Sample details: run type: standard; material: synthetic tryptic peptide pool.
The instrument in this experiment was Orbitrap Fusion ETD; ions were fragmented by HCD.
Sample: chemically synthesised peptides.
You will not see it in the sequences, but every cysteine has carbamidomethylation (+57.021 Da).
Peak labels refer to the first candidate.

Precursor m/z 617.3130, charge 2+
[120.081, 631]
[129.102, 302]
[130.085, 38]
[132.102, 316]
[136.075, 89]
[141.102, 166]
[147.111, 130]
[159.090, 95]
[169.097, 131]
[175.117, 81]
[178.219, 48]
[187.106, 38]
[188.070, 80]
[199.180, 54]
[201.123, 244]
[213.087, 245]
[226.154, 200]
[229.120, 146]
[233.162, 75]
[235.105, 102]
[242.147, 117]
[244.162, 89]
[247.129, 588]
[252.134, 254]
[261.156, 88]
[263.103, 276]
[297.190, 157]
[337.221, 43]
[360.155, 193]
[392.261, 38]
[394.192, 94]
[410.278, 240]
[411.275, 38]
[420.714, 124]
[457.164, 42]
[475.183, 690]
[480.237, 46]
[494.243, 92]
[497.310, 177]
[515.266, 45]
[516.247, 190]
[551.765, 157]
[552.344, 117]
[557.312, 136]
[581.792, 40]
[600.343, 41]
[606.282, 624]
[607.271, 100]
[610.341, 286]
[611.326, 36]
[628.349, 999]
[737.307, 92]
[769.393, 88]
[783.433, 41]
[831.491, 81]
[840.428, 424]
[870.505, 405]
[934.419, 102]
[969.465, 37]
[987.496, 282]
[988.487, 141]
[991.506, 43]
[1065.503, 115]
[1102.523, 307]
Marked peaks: y1 +L 132.102; y2 +D 247.129; y3 +F 394.192; y5 +PD 606.282; y6 +M 737.307; y9 +KIS 1065.503; y10^2 +P 581.792; b2 +AP 169.097; b3 +K 297.190; b4 +I 410.278; b5 +S 497.310; b6 +M 628.349; b8 +PD 840.428; b8^2 420.714; b9 +F 987.496; b9^2 494.243; b10 +D 1102.523; b10^2 551.765; y2-H2O 229.120; b4-H2O 392.261; b6-H2O 610.341; b6-NH3 611.326; b9-H2O 969.465; a2 141.102; int. IS 201.123; int. PD 213.087; int. PK 226.154; int. DF-CO 235.105; int. DF 263.103; int. PDF 360.155; int. PDFD 475.183; int. PKISM 557.312; imm(F) 120.081; b4+i 411.275; b9+i 988.487
Call: APKISMPDFDL
Certainty: 0.99
Molecular formula: C56H88N12O17S
Calculated monoisotopic mass: 1232.6111 Da
Precursor mass error: +0.3 ppm
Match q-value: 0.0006
Termini: one end was not made by the enzyme
Order not shown by the fragments: P7-D8